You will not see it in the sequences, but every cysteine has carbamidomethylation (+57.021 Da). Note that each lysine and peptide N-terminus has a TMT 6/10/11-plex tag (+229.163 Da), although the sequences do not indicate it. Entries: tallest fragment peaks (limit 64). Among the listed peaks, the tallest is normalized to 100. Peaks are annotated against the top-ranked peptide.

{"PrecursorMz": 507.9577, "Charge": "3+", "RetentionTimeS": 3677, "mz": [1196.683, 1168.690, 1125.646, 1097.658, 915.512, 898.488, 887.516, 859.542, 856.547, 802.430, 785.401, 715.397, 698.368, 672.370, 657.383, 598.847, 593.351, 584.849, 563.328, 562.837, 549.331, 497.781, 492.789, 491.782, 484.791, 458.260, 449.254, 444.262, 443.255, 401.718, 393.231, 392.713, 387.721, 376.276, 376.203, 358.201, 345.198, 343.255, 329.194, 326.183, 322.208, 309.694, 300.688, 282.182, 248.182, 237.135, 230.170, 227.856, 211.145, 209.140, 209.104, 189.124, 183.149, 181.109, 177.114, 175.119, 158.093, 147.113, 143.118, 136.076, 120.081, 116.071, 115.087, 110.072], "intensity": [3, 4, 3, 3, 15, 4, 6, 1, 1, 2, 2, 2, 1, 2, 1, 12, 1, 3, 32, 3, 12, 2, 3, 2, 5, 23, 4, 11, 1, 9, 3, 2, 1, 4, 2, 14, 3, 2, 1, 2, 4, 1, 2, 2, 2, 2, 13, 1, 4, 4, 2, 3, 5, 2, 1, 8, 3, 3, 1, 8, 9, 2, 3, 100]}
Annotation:
ion	m/z
Imm-H	110.07
internal AH-CO	181.11
internal LP-CO	183.15
y2	189.12
internal AH	209.10
internal HV-CO	209.14
internal LP	211.15
tag ion	230.17
internal HV	237.14
internal PLA	282.18
b3++	300.69
y3	326.18
b4++	358.20
b5-H2O++	392.71
b5++	401.72
b6-H2O++	449.25
b6++	458.26
b7-H2O++	497.78
b8++	563.33
b9++	598.85
b4-NH3	698.37
b4	715.40
b5-NH3	785.40
b5	802.43
a6	887.52
b6-NH3	898.49
b6	915.51
a8	1097.66
b8	1125.65
a9	1168.69
b9	1196.68
Leading candidate: VRDDSLPLAHVA
Assignment confidence: 0.99
Mods: only the fixed ones | Elemental formula: C64[13C]4H113N18[15N]O20 | Precursor mass error: -0.1 ppm | Share of listed intensity explained: 72% | Organism: Drosophila melanogaster | Observed mass: 1520.851 Da | Cleavage: one end was not made by the enzyme

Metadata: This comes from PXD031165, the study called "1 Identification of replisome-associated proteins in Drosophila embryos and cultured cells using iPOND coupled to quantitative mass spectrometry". The specimen is from Drosophila melanogaster. The digesting enzyme was trypsin. Frag. method: HCD.